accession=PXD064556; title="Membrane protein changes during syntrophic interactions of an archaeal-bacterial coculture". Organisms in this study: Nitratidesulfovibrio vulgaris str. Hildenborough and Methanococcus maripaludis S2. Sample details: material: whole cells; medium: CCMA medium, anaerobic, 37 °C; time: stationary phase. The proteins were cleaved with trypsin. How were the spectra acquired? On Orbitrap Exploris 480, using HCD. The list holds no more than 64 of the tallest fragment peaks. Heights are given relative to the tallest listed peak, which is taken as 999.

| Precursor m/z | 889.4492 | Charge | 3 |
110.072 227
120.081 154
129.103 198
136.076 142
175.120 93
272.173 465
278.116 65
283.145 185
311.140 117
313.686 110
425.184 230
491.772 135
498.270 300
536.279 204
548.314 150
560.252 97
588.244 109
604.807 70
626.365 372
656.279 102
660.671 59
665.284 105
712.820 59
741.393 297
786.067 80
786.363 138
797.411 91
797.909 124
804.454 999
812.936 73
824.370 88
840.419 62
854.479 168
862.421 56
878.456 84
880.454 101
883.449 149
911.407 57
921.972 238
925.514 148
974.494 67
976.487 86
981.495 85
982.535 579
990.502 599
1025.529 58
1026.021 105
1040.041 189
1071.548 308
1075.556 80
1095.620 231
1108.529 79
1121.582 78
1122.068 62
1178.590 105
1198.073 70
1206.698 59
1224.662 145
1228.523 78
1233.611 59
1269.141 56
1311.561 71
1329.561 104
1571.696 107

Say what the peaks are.
110.072: immonium H
120.081: immonium F
136.076: immonium Y
175.120: y1
272.173: y2
278.116: internal YN
283.145: a2
311.140: b2
313.686: y5^2
425.184: b3
491.772: y9^2
498.270: y4
548.314: y10^2
560.252: a4
588.244: b4
626.365: y5
656.279: b11-H2O^2
665.284: b11^2
712.820: b12-H2O^2
741.393: y6
786.067: y21^3
812.936: y15^2
824.370: b6
840.419: y22^3
854.479: y7
878.456: y16^2
911.407: b7
921.972: y17^2
925.514: y8
981.495: y18-H2O^2
982.535: y9
990.502: y18^2
1040.041: y19^2
1095.620: y10
1178.590: y21^2
1198.073: b21^2
1224.662: y11
1228.523: b10
1311.561: b11-H2O
1329.561: b11
1571.696: b13

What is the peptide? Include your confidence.
FYNYVHSMGETLELGAIDKPEPR, 90%